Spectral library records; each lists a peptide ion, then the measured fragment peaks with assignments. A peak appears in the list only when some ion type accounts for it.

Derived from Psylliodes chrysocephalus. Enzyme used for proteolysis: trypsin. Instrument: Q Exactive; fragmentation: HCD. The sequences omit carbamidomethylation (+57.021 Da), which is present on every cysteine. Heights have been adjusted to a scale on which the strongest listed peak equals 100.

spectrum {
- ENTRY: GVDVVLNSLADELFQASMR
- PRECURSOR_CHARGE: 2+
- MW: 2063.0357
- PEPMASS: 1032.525
mass abundance annotation
371.1922 100 b4
1167.5463 96 y10
1481.7063 87 y13
1594.7900 80 y14
272.1241 76 b3
1367.6615 62 y12
1096.5077 51 y9
1280.6312 42 y11
470.2612 42 b5
343.1975 40 a4
739.3555 37 y6
981.4765 31 y8
464.2278 30 y4
393.1911 28 y3
1693.8569 27 y15
592.2869 27 y5
852.4400 25 y7
314.1733 16 VDV internal
1464.6782 16 y13-NH3
1577.7666 16 y14-NH3
187.1077 14 VD-CO internal
583.3461 13 b6
175.1190 11 y1
215.1026 10 VD internal
276.1343 10 FQ internal
306.1587 9 y2
157.0973 9 b2
555.3457 9 a6
1463.6918 8 y13-H2O
767.3954 8 b8-NH3
680.3626 7 b7-NH3
784.4210 7 b8
389.2175 6 LFQ internal
199.1443 6 VV internal
1676.8313 6 y15-NH3
427.2560 5 DVVL internal
1349.6470 5 y12-H2O
1576.7729 4 y14-H2O
880.4786 4 b9-NH3
353.1804 4 b4-H2O
261.1594 4 LF internal
963.4690 4 y8-H2O
697.3887 4 b7
766.4076 4 b8-H2O
213.1601 4 VL internal
327.2036 3 VLN internal
171.1489 3 VV-CO internal
575.2636 3 y5-NH3
}
How sure: almost certain

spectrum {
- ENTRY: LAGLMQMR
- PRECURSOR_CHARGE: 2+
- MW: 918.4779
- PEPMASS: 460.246
mass abundance annotation
86.0969 100 imm L/I
157.1335 39 a2
735.3647 32 y6
185.1285 25 b2
565.2574 18 y4
242.1496 13 b3
806.3993 12 y7
175.1188 11 y1
104.0534 11 imm M
434.2190 7 y3
143.1181 7 GL-CO internal
84.0451 5 imm Q-NH3
678.3458 5 y5
101.0714 3 imm Q
306.1592 3 y2
171.1128 2 GL internal
}
How sure: almost certain

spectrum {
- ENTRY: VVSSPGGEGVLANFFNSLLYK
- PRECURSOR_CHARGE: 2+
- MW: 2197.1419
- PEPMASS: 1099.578
mass abundance annotation
913.4774 100 y17^2+
1329.7212 58 y11
1216.6395 45 y10
1825.9545 36 y17
1145.5997 35 y9
1485.8163 35 y13
199.1442 35 b2
341.1456 31 PGGE internal
310.1764 29 y2
171.1488 26 a2
497.2383 22 PGGEGV internal
355.1981 17 b4-H2O
423.2618 16 y3
1031.5603 16 y8
884.4846 16 y7
737.4185 15 y6
212.1028 11 PGG internal
956.9905 11 y18^2+
623.3859 11 y5
1728.8719 10 y16
299.1729 10 LAN internal
869.4282 10 b10
286.1762 9 b3
268.1655 9 b3-H2O
1428.7729 9 y12
1614.8246 9 y14
1671.8545 8 y15
904.9633 8 y17-NH3^2+
695.3415 8 b8-H2O
770.3723 8 b9
713.3435 7 b8
982.5162 6 b11
}
How sure: almost certain